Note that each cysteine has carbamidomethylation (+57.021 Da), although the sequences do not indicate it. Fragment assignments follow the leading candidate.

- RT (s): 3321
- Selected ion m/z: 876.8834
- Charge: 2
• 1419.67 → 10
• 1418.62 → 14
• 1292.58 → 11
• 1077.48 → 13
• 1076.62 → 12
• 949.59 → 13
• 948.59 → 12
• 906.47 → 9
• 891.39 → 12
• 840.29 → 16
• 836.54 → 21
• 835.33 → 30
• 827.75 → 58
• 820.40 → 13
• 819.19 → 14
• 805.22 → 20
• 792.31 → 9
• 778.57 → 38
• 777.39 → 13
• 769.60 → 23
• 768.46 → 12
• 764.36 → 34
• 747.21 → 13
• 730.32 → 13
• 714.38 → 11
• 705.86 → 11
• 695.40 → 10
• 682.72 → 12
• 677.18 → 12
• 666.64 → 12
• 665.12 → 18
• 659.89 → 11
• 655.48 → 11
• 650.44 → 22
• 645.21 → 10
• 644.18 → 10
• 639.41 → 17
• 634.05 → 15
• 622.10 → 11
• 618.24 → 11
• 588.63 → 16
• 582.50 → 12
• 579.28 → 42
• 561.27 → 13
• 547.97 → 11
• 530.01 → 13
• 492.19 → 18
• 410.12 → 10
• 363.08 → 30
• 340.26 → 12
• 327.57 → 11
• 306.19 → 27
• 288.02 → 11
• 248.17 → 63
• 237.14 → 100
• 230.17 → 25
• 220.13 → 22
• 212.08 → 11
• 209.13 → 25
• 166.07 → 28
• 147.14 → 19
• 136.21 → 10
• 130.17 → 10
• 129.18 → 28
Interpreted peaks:
- y1-18, 129.18
- y1, 147.14
- a2, 209.13
- y2-18, 230.17
- b2, 237.14
- y2, 248.17
- b3-98, 306.19
- b4-98 or y3, 363.08
- y4, 492.19
- y5-18, 561.27
- y5 or b6-98, 579.28
- b12-98^2, 582.50
- y6, 650.44
- b6, 677.18
- y7, 764.36
- a7, 777.39
- y15-98^2, 778.57
- b7, 805.22
- parent-98^2, 827.75
- y8, 835.33
- b9-98, 891.39
- y9, 948.59
- y10, 1076.62
- y12 or b13-98, 1292.58
- y14-98, 1418.62
- y14-98 isotope, 1419.67
Candidate: VHS[Phospho]GSEQLANASEDTK
Posterior probability: 0.85
Other contenders: VHSGS[Phospho]EQLANASEDTK, probability 0.10
The doubt is over which residue is modified.
Modifications: phosphorylation on S3
Molecular formula: C67H110N21O32P
Monoisotopic mass: 1751.7363 Da
Precursor error: +9.1 ppm
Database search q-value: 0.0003
Protein match: Ran-specific GTPase-activating protein 2 (YRB2, P40517)
Protein positions: 177-192
Protein's organism: Saccharomyces cerevisiae

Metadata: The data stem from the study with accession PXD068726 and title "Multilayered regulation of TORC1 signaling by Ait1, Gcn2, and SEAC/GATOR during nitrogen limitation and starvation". The sample comes from Saccharomyces cerevisiae. The proteins underwent trypsin digestion. The experiment used Orbitrap Fusion Lumos as its mass spectrometer. Fragment tolerance: 0.5 m/z.